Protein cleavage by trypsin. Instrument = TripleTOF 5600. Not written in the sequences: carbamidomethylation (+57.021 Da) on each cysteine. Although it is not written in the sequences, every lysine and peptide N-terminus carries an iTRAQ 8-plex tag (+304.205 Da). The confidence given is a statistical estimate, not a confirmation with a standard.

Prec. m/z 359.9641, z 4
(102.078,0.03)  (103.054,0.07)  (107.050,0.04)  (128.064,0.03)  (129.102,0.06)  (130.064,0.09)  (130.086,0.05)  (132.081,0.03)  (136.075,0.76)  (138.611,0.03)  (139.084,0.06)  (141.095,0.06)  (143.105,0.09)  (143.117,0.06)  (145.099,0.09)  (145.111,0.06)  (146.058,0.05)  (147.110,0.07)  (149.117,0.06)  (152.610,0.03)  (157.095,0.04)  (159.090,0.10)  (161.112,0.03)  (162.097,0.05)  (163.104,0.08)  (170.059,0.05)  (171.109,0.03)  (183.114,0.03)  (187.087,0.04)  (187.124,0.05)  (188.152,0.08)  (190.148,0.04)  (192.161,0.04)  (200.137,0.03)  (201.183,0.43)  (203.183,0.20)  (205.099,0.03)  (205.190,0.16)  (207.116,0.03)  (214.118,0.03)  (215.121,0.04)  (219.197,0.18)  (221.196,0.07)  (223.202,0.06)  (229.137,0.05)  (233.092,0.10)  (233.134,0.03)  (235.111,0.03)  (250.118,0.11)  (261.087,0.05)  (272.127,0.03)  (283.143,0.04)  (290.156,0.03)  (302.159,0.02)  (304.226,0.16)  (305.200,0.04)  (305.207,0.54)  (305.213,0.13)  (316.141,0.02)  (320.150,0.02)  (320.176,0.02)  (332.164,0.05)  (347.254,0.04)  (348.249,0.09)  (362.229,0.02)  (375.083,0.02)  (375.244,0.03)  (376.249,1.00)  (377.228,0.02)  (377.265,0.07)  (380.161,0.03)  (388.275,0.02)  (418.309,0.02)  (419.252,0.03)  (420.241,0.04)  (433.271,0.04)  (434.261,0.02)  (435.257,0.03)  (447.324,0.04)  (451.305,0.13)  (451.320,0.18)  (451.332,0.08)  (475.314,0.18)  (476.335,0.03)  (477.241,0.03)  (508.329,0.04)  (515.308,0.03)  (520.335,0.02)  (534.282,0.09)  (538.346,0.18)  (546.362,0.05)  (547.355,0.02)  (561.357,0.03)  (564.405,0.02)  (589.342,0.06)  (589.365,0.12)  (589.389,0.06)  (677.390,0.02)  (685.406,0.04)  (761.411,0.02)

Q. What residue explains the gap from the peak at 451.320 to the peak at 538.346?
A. Measured gap 87.026 versus residue mass 87.032: a match to serine (S).

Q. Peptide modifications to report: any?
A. No, none.

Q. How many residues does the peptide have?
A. Residues: 7.

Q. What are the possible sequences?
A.
#1 AVNYFSK, near certain

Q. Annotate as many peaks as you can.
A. 136.075 imm. Y | 305.213 whole tag | 348.249 a1 | 376.249 b1 | 447.324 a2 | 451.320 y1 | 475.314 b2 | 520.335 y2-H2O | 538.346 y2 | 561.357 a3 | 589.365 b3 | 685.406 y3